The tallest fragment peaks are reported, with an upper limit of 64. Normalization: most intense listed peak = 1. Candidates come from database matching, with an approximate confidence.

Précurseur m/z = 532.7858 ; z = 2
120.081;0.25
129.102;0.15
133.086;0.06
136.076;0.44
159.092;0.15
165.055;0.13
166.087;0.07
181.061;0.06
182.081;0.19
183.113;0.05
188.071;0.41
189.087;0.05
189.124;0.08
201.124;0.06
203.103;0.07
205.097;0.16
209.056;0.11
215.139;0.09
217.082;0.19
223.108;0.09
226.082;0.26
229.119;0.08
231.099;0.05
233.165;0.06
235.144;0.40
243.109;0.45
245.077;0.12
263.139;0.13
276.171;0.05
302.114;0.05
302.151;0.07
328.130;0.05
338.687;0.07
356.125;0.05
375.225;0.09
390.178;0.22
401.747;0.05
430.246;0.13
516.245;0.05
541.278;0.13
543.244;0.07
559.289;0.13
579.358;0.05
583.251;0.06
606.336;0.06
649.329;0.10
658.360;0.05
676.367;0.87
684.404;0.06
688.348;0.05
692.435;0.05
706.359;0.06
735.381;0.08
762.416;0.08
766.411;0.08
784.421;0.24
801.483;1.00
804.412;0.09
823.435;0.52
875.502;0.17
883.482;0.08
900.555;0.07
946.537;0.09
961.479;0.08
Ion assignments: y1+ = 182.081, y6+ = 692.435, b2+ = 245.077, b5+ = 543.244, b7+ = 784.421, b8+ = 883.482, y2-H2O+ = 263.139, b7-H2O+ = 766.411, a2+ = 217.082, immonium Y = 136.076
Possible sequences:
  DEQLGKLVY [confident, 99%]
Modified residues: none
Theoretical neutral mass: 1063.5550 Da
Mass error: +1.9 ppm
Matched intensity: 17%
Bond coverage: 5 of 8
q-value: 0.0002
Protein match: eIF-2-alpha kinase GCN2 (EIF2AK4, Q9P2K8)
Location: 289-297
Organism: Homo sapiens
Measured neutral mass: 1063.557 Da

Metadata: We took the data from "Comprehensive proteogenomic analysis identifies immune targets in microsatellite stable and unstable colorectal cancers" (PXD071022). The sample material stems from Homo sapiens. Conditions of this sample: material: primary tumor tissue (large intestine); clinical group: colorectal adenocarcinoma; extract: HLA class I peptides (W6/32 immunoprecipitation). These are peptides measured without any protease digest. Instrument of acquisition: Orbitrap Ascend.